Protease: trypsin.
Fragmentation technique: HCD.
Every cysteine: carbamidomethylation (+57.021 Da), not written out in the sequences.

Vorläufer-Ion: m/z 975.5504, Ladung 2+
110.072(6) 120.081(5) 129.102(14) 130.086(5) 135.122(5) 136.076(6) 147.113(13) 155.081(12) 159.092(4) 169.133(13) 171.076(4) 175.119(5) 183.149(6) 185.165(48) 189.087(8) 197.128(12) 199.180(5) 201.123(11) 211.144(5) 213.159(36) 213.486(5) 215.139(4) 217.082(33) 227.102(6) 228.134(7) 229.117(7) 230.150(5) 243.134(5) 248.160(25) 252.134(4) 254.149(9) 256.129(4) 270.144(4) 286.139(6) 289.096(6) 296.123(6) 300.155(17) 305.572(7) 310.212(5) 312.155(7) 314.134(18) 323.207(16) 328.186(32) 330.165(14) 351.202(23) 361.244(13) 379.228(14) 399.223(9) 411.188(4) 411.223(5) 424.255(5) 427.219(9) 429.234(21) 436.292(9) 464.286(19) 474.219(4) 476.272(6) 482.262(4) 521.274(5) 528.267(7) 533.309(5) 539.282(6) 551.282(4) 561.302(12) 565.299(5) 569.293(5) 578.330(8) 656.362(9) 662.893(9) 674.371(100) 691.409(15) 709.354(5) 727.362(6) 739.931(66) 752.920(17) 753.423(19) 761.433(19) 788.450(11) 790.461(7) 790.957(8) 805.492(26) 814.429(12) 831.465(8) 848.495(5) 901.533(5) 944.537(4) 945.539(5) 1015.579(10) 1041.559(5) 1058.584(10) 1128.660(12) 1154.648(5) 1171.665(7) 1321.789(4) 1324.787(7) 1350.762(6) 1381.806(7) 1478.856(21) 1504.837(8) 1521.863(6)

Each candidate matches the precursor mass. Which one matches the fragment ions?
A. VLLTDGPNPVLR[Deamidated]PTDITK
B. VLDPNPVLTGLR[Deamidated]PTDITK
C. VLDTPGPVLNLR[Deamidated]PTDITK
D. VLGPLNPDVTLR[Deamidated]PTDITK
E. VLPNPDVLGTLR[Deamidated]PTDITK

C fits best.

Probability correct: 0.90
Assignments:
129.102,y1-H2O
130.086,y1-NH3
147.113,y1
185.165,a2
213.159,b2
230.150,y2-H2O
248.160,y2
252.134,int. PGP
254.149,int. GPV
256.129,int. TPG
296.123,int. DTP-H2O
310.212,int. PVL
312.155,int. LDT-H2O
314.134,int. DTP
328.186,b3
330.165,int. LDT
351.202,int. PGPV
361.244,y3
411.223,b4-H2O
424.255,int. PVLN
427.219,int. LDTP
429.234,b4
464.286,int. PGPVL
476.272,y4
528.267,int. PTDIT
565.299,b6-H2O
578.330,int. PGPVLN
656.362,y6-H2O
674.371,y6
752.920,y14-NH3^2
753.423,y14-NH3^2 13C
761.433,y14^2
814.429,y7-NH3
944.537,y8
1041.559,y9-NH3
1058.584,y9
1154.648,y10-NH3
1171.665,y10
1350.762,y12-NH3
1504.837,y14-NH3
1521.863,y14